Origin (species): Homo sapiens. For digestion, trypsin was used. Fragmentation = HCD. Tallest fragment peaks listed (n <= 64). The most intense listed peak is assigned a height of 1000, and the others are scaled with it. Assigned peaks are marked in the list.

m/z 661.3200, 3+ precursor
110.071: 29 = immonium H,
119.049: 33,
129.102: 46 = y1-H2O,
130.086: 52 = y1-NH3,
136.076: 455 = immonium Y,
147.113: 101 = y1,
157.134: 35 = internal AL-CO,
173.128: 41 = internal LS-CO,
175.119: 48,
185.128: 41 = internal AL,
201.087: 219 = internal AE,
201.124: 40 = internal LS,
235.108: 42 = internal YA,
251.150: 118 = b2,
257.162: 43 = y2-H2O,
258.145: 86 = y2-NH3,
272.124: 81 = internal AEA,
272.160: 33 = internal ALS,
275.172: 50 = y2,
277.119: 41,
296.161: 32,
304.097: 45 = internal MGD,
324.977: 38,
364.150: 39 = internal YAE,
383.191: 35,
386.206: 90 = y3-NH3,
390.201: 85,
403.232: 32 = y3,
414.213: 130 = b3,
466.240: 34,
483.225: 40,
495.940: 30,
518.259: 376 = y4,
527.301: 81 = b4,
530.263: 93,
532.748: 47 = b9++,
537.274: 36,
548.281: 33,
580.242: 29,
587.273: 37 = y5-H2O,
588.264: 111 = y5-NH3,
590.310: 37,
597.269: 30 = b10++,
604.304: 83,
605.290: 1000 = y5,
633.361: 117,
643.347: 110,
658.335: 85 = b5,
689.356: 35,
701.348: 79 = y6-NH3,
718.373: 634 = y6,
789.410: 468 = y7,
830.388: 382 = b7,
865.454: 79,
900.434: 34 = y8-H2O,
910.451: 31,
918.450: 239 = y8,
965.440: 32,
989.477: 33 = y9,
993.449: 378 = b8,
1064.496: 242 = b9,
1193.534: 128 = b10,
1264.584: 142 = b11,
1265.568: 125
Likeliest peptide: LHYIMGDYAEALSN(+0.98)QQK
Conf.: more likely than not, 75%
Competing matches: LHYIMGDYAEALSNQ(+0.98)QK (less likely, 15%)
Positional isomers that this scan does not fully resolve.